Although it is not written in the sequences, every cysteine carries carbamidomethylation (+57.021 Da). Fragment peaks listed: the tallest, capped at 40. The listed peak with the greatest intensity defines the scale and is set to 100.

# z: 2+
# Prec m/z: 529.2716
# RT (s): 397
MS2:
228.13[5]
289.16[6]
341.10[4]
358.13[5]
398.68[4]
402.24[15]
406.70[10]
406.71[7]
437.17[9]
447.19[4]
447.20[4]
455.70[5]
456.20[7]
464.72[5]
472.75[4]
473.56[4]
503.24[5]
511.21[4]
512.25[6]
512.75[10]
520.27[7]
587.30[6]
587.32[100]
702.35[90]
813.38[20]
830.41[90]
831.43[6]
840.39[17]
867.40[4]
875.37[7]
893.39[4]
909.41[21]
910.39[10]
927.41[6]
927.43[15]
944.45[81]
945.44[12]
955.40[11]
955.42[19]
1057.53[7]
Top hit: INQDGQLNR
ID confidence: confident
Alternative assignments: none
Modified residues: none
Formula: C42H72N16O16
Precursor mass error: -2.4 ppm
Share of listed intensity explained: 69%
Cleavages seen: 6 of 8
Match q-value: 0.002
Protein: TonB-dependent receptor (CC_3013, Q9A430)
Position in protein: 204-212
Precursor neutral mass: 1056.529 Da
Termini: one end was not made by the enzyme
Order taken from the database: G5-Q6, N8-R9
Peak annotations:
289.16,y2
402.24,y3
587.32,y5
702.35,y6
830.41,y7
944.45,y8
228.13,b2
813.38,y7-17
406.70,y7-18^2
927.43,y8-17
511.21,b5-17
520.27,p-18^2
1057.53,p
358.13,int. NQD

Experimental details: Sample: Caulobacter vibrioides. Conditions of this sample: material: whole cells (total protein fraction). Digestion of the proteins employed trypsin. Instrument | timsTOF Pro.